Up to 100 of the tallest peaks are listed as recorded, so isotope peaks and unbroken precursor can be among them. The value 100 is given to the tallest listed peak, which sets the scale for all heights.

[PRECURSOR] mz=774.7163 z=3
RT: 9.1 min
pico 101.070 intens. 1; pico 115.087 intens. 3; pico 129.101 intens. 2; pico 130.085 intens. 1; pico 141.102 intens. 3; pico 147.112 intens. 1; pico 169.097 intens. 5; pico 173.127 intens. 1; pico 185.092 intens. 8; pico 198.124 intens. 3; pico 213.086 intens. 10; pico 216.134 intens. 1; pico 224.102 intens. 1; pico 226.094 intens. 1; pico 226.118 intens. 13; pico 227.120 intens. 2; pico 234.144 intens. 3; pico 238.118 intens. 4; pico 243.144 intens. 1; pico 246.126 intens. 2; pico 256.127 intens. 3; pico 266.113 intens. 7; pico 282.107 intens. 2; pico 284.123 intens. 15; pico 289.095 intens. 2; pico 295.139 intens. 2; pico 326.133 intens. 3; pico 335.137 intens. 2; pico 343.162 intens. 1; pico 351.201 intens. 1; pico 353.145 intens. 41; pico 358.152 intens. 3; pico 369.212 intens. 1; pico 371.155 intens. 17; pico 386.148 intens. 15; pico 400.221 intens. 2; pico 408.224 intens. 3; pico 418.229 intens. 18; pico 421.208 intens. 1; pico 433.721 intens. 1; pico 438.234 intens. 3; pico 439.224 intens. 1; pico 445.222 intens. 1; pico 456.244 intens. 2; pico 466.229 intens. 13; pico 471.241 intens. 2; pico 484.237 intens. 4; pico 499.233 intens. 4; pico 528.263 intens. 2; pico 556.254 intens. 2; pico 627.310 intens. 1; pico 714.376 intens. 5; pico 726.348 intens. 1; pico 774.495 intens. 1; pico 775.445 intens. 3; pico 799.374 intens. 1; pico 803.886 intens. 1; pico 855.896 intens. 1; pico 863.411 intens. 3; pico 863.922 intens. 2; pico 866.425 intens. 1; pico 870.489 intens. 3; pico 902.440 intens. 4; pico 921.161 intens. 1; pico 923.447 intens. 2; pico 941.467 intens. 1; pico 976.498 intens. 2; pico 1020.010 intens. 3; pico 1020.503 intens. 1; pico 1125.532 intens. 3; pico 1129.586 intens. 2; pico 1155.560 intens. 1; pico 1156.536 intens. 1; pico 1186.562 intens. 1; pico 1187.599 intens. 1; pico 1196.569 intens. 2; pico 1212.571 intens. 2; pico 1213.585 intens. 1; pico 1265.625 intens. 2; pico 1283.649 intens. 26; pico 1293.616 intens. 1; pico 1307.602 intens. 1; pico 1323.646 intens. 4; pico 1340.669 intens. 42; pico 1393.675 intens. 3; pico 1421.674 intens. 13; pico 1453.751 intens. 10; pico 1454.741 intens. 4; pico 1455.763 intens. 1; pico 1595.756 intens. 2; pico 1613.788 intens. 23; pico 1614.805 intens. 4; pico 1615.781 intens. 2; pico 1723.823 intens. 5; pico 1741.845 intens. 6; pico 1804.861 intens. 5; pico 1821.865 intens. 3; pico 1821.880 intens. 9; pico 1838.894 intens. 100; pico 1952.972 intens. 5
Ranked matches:
1. DPASLPQC[Carbamidomethyl]LGPGC[Carbamidomethyl]VRPAQPSSK (confidence 0.99)
Elemental formula: C97H160N30O32S2
Calculated mass: 2321.1256 Da
Mass error: +0.6 ppm
Intensity explained: 78%
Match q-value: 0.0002
Order not fixed by the main ion series: D1-P2, P11-G12, C13-R15, P16-Q18, P19-S20
Peak labels: y17 = 1838.894 | y13 = 1340.669 | b4-H2O = 353.145 | y12 = 1283.649 | y15 = 1613.788 | y4 = 418.229 | b4 = 371.155 | b3 = 284.123 | PQC[Carbamidomethyl] internal = 386.148 | b5-H2O = 466.229 | PQ internal = 226.118 | b2 = 213.086 | y14 = 1453.751 | y17-NH3 = 1821.880 | a2 = 185.092 | b3-H2O = 266.113 | y16 = 1741.845 | y16-H2O = 1723.823 | y7 = 714.376 | PA internal = 169.097 | LPQC[Carbamidomethyl] internal = 499.233 | b5 = 484.237 | y13-NH3 = 1323.646 | y2 = 234.144 | PQ-CO internal = 198.124 | PA-CO internal = 141.102 | a3 = 256.127 | y19^2 = 1020.010 | y4-H2O = 400.221 | a5 = 456.244 | y18^2 = 976.498 | y10 = 1129.586 | y1-H2O = 129.101 | QC[Carbamidomethyl] internal = 289.095 | PQ internal isotope = 227.120 | PQC[Carbamidomethyl]LG internal = 556.254 | PASL internal = 369.212 | y2-H2O = 216.134 | y1 = 147.112 | a4 = 343.162 | y1-NH3 = 130.085 | Q immonium = 101.070

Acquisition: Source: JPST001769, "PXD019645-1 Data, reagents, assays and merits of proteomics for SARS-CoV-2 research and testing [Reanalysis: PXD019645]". Digestion enzyme: trypsin. MS instrument: Orbitrap Fusion Lumos.